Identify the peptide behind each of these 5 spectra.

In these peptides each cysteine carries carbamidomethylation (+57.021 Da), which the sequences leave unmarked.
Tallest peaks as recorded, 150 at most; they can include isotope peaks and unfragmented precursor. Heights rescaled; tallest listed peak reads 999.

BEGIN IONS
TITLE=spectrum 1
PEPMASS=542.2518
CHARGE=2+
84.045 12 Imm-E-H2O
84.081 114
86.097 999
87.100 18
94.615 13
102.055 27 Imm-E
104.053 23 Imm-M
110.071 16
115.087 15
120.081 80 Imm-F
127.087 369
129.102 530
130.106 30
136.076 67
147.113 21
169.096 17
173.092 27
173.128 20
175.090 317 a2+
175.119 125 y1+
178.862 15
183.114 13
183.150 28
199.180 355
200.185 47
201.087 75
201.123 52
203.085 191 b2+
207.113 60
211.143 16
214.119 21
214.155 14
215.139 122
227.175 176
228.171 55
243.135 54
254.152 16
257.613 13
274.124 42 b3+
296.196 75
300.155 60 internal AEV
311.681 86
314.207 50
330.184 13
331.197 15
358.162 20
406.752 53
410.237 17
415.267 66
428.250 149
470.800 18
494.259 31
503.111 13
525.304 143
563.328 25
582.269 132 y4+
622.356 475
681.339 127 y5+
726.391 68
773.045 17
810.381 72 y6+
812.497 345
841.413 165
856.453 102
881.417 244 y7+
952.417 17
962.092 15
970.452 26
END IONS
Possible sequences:
* AMAEVFMER (99%)
Mods: none | Molecular formula: C46H74N12O14S2 | Bonds covered: 5 of 8 | Protein match: Serine hydroxymethyltransferase (NEMVEDRAFT_v1g129467, A7SS63) | Protein positions: 326-334 | Organism: Nematostella vectensis

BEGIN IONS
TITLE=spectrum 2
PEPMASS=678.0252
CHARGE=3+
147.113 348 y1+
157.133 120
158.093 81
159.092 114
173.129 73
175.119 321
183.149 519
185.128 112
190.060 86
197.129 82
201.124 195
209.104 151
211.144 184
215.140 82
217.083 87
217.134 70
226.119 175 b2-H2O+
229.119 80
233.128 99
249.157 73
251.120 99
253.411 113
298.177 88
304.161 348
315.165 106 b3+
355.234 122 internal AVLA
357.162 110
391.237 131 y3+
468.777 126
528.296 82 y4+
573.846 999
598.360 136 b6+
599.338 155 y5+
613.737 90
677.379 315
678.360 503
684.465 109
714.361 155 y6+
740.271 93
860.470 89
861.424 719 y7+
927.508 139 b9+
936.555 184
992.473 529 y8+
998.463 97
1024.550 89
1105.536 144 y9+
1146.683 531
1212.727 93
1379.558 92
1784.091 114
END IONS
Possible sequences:
* DKAVLAISEIMFDAHMLK (99%)
Mods: none | Molecular formula: C91H150N22O26S2 | Bonds covered: 10 of 17 | Protein match: Eukaryotic translation initiation factor 5 (NEMVEDRAFT_v1g99103, A7RZU8) | Protein positions: 278-295 | Organism: Nematostella vectensis

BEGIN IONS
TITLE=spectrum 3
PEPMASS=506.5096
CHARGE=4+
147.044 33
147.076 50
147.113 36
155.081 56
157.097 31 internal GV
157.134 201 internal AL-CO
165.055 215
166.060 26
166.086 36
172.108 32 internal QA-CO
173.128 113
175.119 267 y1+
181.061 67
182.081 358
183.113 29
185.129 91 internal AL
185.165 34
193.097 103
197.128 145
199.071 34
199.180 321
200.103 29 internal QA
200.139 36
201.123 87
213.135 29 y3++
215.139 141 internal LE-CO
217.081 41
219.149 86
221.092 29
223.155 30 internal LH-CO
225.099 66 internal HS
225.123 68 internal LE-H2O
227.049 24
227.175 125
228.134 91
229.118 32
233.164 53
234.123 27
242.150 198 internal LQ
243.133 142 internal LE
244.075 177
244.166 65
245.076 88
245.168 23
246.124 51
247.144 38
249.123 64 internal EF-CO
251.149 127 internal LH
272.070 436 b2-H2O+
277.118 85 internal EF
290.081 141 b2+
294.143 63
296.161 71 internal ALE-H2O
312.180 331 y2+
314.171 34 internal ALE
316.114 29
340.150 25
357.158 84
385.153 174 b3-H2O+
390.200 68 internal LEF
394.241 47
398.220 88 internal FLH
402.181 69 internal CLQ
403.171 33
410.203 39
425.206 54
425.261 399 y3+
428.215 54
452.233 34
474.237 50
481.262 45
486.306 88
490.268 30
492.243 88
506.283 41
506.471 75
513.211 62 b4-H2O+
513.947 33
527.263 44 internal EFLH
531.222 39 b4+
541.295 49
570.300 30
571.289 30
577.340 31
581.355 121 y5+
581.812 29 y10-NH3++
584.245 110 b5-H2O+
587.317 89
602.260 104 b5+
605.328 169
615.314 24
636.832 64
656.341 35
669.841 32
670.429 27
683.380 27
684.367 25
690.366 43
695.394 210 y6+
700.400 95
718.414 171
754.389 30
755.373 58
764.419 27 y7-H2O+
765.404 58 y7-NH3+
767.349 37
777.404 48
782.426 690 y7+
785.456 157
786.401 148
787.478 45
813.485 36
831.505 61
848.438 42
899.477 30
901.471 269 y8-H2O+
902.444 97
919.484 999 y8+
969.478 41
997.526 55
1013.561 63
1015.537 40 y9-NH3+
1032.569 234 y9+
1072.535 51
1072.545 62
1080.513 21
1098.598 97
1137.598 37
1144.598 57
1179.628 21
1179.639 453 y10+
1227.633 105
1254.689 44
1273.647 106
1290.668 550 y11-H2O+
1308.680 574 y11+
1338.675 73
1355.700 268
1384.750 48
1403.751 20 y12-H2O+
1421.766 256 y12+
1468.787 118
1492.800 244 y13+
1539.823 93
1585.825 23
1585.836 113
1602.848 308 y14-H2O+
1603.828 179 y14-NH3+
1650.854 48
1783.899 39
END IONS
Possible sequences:
* ECLQALEFLHSNGVIHR (99%)
Mods: only the fixed ones | Molecular formula: C88H139N27O26S | Bonds covered: 13 of 16 | Protein match: non-specific serine/threonine protein kinase (NEMVEDRAFT_v1g216329, A7SRJ0) | Protein positions: 328-344 | Organism: Nematostella vectensis

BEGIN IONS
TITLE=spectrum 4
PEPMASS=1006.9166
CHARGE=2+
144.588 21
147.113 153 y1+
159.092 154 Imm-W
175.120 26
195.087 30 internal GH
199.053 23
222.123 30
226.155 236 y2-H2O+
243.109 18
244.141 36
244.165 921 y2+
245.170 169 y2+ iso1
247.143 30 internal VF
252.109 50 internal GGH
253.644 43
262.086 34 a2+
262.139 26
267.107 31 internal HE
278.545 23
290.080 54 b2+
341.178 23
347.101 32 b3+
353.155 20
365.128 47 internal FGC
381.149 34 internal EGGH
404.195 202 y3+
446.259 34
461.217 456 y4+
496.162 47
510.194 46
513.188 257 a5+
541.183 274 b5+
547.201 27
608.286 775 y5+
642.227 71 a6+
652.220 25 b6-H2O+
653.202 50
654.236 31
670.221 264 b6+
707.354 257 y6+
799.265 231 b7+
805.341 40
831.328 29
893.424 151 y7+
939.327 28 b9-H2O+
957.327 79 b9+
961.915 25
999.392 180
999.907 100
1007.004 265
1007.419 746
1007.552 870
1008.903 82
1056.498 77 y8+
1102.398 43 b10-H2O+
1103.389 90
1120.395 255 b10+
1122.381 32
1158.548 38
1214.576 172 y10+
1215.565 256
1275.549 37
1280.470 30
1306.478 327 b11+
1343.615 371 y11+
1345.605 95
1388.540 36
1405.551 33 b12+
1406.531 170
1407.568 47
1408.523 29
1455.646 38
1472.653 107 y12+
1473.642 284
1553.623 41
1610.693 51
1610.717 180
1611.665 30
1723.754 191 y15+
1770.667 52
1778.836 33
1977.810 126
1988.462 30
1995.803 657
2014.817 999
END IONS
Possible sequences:
* CEGGHEEGTYWVFGCPK (99%)
Mods: only the fixed ones | Molecular formula: C88H121N23O28S2 | Bonds covered: 13 of 16 | Protein match: N.vectensis toxin 5 (A0A5J6KCM0) | Protein positions: 47-63 | Organism: Nematostella vectensis

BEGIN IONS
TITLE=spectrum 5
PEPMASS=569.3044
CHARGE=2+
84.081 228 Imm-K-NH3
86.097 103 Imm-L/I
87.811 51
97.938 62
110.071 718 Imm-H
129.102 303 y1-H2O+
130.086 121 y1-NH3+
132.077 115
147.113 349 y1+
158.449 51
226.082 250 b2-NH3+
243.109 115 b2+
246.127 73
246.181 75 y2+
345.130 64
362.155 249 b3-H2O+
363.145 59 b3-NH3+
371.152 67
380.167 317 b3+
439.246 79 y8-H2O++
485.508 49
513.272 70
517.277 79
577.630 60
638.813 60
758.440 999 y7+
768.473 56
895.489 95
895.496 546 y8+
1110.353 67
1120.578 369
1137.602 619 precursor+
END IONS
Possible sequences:
* NQHPNTSLVK (90%)
Mods: none | Molecular formula: C48H80N16O16 | Bonds covered: 4 of 9 | Protein match: Large ribosomal subunit protein eL33 (NEMVEDRAFT_v1g240098, A7RR70) | Protein positions: 22-31 | Organism: Nematostella vectensis

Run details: Sample origin: Nematostella vectensis. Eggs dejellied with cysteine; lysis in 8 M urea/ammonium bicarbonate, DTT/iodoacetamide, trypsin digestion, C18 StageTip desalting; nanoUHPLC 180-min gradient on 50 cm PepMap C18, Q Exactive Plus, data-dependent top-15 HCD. Protease: trypsin. Fragments with a clear isotope pattern were recalculated as singly charged ions.